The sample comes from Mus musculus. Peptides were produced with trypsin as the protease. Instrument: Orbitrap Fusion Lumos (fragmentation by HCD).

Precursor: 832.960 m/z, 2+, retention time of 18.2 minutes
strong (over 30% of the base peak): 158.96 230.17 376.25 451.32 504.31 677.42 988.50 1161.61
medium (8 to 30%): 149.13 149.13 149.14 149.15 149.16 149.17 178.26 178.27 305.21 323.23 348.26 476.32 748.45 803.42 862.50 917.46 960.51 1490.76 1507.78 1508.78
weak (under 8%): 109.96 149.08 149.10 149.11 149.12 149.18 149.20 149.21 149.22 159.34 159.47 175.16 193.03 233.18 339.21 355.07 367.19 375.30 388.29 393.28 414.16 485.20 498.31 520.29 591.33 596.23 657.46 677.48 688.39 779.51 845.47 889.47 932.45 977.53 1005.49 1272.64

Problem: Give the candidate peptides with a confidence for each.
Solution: [TMTpro]-AQPSDNAPEK[TMTpro]
Confidence in the match: almost certain, 99%

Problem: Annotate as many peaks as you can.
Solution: 305.21 whole tag, 348.26 a1, 376.25 b1, 414.16 int(PSDN), 451.32 y1, 476.32 a2, 485.20 int(PSDNA), 504.31 b2, 677.42 y3, 688.39 b4, 748.45 y4, 803.42 b5, 845.47 y5-NH3, 862.50 y5, 889.47 a6, 917.46 b6, 960.51 a7, 977.53 y6, 988.50 b7, 1161.61 y8, 1272.64 y9-NH3

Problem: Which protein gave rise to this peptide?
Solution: Myc box-dependent-interacting protein 1 (Bin1, O08539), residues 283 to 292.

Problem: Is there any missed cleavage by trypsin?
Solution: It has none.

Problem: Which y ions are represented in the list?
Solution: y1, y3, y4, y5, y6 and y8.